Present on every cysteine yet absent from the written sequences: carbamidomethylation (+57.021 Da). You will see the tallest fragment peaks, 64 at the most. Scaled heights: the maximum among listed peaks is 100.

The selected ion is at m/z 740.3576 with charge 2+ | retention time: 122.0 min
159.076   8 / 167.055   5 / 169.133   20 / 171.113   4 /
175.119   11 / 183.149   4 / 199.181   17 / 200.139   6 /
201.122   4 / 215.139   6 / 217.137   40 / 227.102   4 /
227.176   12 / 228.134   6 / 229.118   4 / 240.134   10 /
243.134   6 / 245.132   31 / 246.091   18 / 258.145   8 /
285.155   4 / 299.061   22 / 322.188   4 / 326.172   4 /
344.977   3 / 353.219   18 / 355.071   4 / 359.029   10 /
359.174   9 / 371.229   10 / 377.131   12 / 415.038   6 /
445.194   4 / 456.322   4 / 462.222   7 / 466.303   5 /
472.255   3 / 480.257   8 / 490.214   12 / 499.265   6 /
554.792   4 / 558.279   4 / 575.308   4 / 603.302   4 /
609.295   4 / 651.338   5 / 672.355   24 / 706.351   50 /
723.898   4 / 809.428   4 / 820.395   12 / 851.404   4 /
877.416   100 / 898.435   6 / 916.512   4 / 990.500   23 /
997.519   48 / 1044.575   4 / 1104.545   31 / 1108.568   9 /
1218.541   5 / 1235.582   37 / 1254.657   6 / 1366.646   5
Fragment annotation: 175.119 -> y1 | 322.188 -> y2 | 480.257 -> y4 | 609.295 -> y5 | 706.351 -> y6 | 820.395 -> y7 | 877.416 -> y8 | 990.500 -> y9 | 1104.545 -> y10 | 1235.582 -> y11 | 245.132 -> b2 | 490.214 -> b4 | 603.302 -> b5 | 217.137 -> a2 | 462.222 -> a4 | 575.308 -> a5 | 159.076 -> SA internal | 171.113 -> IG internal | 200.139 -> NI-CO internal | 227.102 -> PE internal | 228.134 -> NI internal | 246.091 -> MN internal | 285.155 -> NIG internal | 359.174 -> MNI internal | 377.131 -> MMN internal
Best match: IMMNIGNPESAFR (99%)
Modifications: none
Formula: C63H102N18O19S2
Mass error: -0.2 ppm
Matched intensity: 57%
Bonds covered: 10 of 12
Neutral mass: 1478.701 Da
Residues whose order the peaks leave open: I1-M2, S10-A11
Looks chimeric with: ILGSIPIDPEVAEK (2+, m/z 740.92): 227.176 -> b2 | 371.229 -> b4 | 672.355 -> y6 | 997.519 -> y9 | 1254.657 -> y12

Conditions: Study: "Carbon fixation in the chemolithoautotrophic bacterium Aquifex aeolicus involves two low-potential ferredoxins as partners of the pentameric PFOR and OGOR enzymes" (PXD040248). Sample species: Aquifex aeolicus. Sample conditions: strain: VF5; material: cells; medium: SME mineral medium with thiosulfate under H2/CO2; time: late exponential phase; extract: total protein extract (5% SDS), S-Trap digestion. The proteins were cleaved with trypsin. Spectra were recorded on Q Exactive using HCD fragmentation.